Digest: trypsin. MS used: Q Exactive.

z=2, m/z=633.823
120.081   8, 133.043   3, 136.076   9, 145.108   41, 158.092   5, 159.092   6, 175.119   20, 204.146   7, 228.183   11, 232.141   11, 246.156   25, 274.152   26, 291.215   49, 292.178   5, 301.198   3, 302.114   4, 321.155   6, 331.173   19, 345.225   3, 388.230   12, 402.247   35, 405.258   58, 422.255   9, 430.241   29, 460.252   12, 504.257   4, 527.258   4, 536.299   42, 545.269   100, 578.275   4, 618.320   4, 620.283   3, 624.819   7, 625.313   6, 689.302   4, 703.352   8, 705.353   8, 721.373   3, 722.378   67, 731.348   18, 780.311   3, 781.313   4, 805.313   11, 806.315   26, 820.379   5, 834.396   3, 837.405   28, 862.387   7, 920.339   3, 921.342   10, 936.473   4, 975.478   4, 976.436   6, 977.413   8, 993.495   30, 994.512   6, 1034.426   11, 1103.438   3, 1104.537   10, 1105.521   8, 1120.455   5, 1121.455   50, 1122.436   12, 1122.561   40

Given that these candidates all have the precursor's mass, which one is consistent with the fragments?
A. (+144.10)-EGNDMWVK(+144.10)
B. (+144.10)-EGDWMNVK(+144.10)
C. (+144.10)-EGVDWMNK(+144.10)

The answer is (+144.10)-EGVDWMNK(+144.10), option C.

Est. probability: 0.99
Peak assignments:
- b4, 545.269
- y4, 722.378
- y2, 405.258
- y1, 291.215
- y3, 536.299
- whole tag, 145.108
- a3, 402.247
- y7, 993.495
- b3, 430.241
- y5, 837.405
- b1, 274.152
- a1, 246.156
- b2, 331.173
- b5, 731.348
- y2-17, 388.230
- y4-17, 705.353
- a5, 703.352
- b6, 862.387
- prec-18^2, 624.819
- prec-17^2, 625.313
- b7, 976.436
- imm W, 159.092
- y5-17, 820.379
- y6, 936.473
- b4-18, 527.258
- y7-18, 975.478
- DW internal, 302.114
- a6, 834.396